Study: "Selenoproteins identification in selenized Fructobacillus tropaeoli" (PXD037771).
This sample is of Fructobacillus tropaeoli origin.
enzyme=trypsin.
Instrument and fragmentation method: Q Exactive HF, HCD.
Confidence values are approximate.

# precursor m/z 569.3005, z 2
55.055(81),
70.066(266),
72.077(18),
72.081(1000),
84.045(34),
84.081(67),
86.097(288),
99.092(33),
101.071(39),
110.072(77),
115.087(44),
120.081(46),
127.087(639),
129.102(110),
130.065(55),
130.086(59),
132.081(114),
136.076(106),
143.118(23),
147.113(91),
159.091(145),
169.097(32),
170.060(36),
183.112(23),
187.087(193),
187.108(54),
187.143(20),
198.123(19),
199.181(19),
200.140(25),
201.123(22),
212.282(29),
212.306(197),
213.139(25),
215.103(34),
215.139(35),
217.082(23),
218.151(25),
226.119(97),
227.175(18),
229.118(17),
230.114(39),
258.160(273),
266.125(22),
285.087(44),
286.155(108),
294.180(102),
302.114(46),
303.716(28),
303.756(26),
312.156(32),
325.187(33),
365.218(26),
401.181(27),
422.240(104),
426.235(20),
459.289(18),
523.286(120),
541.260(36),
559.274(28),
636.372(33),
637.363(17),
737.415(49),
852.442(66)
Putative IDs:
1) VWDTITGAFK [99%]
PTMs: none
Chemical formula: C54H80N12O15
Bond coverage: 8 of 9
Neutral mass: 1136.586 Da
Residues whose order the peaks leave open: V1-W2
What each peak is:
m/z 72.08: imm. V
m/z 84.08: imm. K-NH3
m/z 86.10: imm. L/I
m/z 120.08: imm. F
m/z 129.10: y1-H2O
m/z 130.09: y1-NH3
m/z 147.11: y1
m/z 159.09: imm. W
m/z 187.14: internal TI-CO
m/z 215.14: internal TI
m/z 217.08: internal DT
m/z 230.11: internal TGA
m/z 258.16: a2
m/z 286.16: b2
m/z 294.18: y2
m/z 302.11: internal WD
m/z 365.22: y3
m/z 401.18: b3
m/z 422.24: y4
m/z 523.29: y5
m/z 636.37: y6
m/z 737.42: y7
m/z 852.44: y8